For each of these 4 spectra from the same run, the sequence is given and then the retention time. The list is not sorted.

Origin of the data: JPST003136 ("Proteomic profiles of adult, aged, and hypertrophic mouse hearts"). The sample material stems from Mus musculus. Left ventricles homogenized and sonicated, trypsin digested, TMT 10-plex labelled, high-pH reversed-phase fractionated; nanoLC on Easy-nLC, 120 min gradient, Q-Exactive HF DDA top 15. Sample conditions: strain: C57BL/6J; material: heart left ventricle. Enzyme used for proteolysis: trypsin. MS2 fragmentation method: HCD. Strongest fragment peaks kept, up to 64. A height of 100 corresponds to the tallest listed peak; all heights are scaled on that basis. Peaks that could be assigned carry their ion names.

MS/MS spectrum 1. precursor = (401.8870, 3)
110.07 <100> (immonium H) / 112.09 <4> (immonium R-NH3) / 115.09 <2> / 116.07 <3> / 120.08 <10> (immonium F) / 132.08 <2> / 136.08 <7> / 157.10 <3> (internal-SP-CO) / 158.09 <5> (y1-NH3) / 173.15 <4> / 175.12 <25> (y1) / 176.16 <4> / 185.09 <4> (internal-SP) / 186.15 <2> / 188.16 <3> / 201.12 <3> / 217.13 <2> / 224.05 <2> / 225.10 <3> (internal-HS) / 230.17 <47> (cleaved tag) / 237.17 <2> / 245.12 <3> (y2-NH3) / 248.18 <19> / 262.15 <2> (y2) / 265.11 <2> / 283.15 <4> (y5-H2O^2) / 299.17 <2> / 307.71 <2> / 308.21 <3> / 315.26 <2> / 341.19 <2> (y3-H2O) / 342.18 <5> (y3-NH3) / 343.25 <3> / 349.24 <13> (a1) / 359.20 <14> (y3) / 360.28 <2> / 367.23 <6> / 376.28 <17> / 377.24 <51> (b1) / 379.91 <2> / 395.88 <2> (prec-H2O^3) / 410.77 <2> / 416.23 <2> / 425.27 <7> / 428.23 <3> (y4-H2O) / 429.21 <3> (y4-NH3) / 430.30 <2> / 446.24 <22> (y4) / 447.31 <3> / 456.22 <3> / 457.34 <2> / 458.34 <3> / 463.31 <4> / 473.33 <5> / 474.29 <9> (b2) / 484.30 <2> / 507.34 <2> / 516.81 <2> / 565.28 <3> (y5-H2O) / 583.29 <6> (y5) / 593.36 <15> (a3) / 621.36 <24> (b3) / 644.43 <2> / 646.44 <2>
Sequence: (tmt)-FPFHSPSR - confident
Retention time: 35.2 min

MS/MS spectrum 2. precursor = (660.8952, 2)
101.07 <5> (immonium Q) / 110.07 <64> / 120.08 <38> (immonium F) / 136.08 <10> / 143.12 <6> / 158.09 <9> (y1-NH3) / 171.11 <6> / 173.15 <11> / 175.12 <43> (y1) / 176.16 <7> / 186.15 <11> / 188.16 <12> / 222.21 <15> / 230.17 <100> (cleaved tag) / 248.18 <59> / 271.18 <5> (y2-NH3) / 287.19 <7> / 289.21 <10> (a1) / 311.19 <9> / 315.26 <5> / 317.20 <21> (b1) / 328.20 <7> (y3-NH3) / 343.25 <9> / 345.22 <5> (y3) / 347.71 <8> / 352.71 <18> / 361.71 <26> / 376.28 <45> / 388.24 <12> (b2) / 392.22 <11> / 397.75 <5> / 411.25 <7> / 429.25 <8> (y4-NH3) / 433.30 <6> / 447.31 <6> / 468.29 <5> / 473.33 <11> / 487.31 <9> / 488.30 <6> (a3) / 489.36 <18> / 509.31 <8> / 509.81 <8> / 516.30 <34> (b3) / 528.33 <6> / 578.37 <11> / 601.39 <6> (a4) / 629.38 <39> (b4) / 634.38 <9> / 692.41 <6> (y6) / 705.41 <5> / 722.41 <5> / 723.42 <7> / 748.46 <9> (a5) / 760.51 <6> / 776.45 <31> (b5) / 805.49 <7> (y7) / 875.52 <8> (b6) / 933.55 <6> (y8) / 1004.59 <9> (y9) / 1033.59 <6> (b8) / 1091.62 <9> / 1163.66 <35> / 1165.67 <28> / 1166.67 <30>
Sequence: (tmt)-SAQLFVTGIR - confident
Retention time: 52.5 min

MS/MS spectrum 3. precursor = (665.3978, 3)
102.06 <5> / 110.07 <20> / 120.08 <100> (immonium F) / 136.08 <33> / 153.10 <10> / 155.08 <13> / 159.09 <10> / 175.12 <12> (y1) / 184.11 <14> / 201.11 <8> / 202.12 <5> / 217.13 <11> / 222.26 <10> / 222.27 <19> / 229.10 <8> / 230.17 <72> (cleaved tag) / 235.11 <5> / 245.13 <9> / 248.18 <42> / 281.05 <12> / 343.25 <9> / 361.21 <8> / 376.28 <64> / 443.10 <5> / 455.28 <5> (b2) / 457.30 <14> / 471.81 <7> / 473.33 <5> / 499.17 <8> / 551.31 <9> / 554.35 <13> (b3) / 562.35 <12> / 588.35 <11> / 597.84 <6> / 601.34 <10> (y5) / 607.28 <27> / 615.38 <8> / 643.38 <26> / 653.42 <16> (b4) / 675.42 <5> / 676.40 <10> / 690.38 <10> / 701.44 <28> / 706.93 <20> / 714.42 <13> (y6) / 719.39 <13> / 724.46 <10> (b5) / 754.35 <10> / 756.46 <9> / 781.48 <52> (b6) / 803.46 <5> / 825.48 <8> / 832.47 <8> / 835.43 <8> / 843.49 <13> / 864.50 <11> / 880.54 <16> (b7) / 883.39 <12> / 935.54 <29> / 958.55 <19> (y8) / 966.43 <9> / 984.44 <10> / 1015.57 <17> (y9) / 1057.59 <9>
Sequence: (tmt)-PQVVAGVVGPFLQGLQR - confident
Retention time: 84.6 min

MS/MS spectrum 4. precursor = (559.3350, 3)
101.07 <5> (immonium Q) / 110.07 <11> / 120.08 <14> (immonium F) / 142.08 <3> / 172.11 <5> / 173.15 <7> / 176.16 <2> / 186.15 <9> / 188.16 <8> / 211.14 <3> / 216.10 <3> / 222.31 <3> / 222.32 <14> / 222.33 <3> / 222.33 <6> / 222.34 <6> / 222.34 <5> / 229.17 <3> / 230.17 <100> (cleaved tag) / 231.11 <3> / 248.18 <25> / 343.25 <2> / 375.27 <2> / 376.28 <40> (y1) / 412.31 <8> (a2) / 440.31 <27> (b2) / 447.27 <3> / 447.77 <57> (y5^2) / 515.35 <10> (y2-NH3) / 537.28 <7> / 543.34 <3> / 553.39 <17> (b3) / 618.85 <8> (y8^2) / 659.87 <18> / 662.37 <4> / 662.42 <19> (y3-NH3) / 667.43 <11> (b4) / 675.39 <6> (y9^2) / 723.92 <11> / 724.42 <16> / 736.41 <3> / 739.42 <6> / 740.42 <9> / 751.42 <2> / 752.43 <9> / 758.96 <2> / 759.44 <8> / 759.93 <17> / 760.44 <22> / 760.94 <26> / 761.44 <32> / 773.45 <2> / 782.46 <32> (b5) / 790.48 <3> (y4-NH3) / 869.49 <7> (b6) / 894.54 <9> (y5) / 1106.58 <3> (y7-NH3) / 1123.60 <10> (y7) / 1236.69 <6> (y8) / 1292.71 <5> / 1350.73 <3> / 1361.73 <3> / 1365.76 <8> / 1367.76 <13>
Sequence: (tmt)-PLLNDSQFRK(tmt) - confident
Retention time: 45.6 min